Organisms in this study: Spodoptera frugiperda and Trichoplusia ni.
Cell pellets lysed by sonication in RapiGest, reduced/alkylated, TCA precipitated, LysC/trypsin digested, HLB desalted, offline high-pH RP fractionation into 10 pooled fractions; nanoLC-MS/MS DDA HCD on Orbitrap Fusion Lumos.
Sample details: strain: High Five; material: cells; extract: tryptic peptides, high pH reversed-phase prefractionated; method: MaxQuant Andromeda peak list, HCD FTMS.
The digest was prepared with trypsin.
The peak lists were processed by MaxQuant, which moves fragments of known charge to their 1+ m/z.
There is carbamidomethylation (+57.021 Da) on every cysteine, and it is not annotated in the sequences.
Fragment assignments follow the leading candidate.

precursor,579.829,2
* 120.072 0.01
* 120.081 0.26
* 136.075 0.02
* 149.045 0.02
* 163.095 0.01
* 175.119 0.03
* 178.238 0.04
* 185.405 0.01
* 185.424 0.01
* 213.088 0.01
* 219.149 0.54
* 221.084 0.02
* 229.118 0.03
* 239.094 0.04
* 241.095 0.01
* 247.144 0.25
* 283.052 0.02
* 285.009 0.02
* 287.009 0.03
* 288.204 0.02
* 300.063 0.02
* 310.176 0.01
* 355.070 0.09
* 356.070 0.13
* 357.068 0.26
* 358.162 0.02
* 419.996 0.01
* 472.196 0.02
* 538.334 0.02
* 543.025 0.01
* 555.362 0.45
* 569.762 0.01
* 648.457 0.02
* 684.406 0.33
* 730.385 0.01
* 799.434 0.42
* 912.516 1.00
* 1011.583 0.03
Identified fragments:
  175.119 y1
  288.204 y2
  555.362 y5
  684.406 y6
  799.434 y7
  912.516 y8
  1011.583 y9
  247.144 b2
  538.334 y5-NH3
  219.149 a2
  229.118 LD internal
  358.162 LDE internal
  120.081 imm(F)
Peptide candidates:
1. FVLDEPGLLR | 99%
Calculated monoisotopic mass: 1157.6445 Da; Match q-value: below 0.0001; Organism: Trichoplusia ni; Residues whose order the peaks leave open: P6-L8